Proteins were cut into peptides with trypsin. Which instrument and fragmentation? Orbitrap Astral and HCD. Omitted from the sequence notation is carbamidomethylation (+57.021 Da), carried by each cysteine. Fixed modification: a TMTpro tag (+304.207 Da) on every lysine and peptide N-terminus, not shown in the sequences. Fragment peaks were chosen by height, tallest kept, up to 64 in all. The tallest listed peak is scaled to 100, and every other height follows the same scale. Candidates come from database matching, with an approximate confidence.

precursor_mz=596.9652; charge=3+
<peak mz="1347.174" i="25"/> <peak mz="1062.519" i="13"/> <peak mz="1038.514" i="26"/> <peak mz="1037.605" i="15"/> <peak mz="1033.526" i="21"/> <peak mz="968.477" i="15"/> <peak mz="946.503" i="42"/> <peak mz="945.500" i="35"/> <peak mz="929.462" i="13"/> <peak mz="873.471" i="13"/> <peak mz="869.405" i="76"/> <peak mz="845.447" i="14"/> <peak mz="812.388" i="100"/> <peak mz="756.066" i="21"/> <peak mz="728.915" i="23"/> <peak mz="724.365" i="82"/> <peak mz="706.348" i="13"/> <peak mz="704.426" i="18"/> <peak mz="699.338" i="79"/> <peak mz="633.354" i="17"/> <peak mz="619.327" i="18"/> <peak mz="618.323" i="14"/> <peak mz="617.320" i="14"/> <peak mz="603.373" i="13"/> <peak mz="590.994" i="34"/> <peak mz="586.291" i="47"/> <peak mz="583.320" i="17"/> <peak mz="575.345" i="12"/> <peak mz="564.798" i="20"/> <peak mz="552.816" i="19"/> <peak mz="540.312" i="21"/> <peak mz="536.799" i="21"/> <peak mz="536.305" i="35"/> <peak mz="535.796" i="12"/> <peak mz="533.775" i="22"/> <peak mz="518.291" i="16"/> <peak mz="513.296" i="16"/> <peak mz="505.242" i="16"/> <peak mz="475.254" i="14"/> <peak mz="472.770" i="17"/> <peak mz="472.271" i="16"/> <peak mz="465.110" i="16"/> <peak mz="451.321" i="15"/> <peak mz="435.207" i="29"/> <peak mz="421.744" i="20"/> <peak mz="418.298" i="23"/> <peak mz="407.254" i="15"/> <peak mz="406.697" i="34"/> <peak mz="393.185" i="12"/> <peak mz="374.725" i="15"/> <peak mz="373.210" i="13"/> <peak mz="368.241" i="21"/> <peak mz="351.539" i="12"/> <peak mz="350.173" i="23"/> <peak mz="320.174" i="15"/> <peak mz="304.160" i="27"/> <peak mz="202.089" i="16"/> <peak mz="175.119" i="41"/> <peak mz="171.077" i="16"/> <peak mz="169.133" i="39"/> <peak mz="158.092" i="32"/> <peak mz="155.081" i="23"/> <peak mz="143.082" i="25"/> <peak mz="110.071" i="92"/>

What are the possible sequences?
1. SGSMGPVGP[Oxidation]P[Oxidation]GPAGER, 0.90

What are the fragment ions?
158.092 is y1-NH3+ | 175.119 is y1+ | 304.160 is y2+ | 350.173 is y7++ | 406.697 is y8++ | 435.207 is y9++ | 518.291 is b3-H2O+ | 536.305 is b3+ | 586.291 is y6+ | 699.338 is y7+ | 706.348 is b5-H2O+ | 724.365 is b5+ | 812.388 is y8+ | 869.405 is y9+ | 968.477 is y10+

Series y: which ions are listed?
y1, y2, y6, y7, y8, y9 and y10.

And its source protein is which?
Collagen alpha-1(XVI) chain (COL16A1, Q07092), residues 1394 to 1409.

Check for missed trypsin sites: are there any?
Missed sites: 0.